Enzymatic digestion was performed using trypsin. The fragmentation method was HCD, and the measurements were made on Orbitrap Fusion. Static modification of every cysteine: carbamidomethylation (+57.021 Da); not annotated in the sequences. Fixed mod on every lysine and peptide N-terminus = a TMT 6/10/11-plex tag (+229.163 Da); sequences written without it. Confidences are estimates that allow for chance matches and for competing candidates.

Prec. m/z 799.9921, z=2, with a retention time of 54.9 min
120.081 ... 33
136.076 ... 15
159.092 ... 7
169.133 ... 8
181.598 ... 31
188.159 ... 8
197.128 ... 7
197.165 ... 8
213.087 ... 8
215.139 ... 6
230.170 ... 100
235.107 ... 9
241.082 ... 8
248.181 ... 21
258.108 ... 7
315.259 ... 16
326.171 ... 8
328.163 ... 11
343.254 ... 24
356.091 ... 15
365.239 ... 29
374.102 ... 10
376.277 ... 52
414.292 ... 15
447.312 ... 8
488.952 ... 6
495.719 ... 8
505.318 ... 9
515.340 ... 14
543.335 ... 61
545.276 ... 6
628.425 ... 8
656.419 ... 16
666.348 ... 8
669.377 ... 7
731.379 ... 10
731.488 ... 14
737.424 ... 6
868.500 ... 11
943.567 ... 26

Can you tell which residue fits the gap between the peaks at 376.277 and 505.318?
The distance between the peaks is 129.041, which fits the residue mass of glutamate (E), 129.043.

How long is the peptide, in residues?
Length: 10 residues.

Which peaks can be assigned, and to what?
376.277 is y1 +K, 505.318 is y2 +E, 731.488 is y4 +LL, 943.567 is y6 +PD, 343.254 is b1 +L, 414.292 is b2 +A, 543.335 is b3 +E, 656.419 is b4 +I, 868.500 is b6 +PD, 315.259 is a1, 515.340 is a3, 628.425 is a4, 326.171 is int(IPD), 230.170 is whole tag

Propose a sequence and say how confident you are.
#1 LAEIPDLLEK (99%)

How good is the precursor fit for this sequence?
theoretical_mz=799.9921; error=0.0 ppm.